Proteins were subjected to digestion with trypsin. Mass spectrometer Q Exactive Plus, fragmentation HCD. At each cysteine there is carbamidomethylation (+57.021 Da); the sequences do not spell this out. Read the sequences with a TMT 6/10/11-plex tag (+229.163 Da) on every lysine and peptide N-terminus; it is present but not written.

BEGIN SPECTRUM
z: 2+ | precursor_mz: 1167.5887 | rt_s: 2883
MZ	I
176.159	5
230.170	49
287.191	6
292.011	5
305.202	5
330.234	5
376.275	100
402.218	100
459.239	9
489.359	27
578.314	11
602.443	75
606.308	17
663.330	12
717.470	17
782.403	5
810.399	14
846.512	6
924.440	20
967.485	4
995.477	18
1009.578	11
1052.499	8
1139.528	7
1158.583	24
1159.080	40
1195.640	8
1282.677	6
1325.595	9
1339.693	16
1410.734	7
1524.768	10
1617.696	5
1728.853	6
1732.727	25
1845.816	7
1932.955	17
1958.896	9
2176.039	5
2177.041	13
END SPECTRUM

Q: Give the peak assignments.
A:
ion	m/z
y1	376.275
y2	489.359
y3	602.443
y4	717.470
y5	846.512
y6	1009.578
y8	1195.640
y9	1282.677
y10	1339.693
y11	1410.734
y12	1524.768
y14	1728.853
y16	1932.955
b1	287.191
b2	402.218
b3	459.239
b4	606.308
b5	663.330
b6	810.399
b7	924.440
b8	995.477
b9	1052.499
b10	1139.528
b12	1325.595
b14	1617.696
b15	1732.727
b16	1845.816
b17	1958.896
a4	578.314
a6	782.403
a8	967.485
precursor-H2O^2+	1158.583
precursor-NH3^2+	1159.080
cleaved tag	230.170

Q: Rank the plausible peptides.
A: GDGFGFNAGSGEYEDLIK [99%]

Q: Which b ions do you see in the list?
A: b1, b2, b3, b4, b5, b6, b7, b8, b9, b10, b12, b14, b15, b16 and b17.

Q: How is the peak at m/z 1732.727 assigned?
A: At m/z 1732.727: b15, corresponding to the first 15 residues (GDGFGFNAGSGEYED), charge 1+.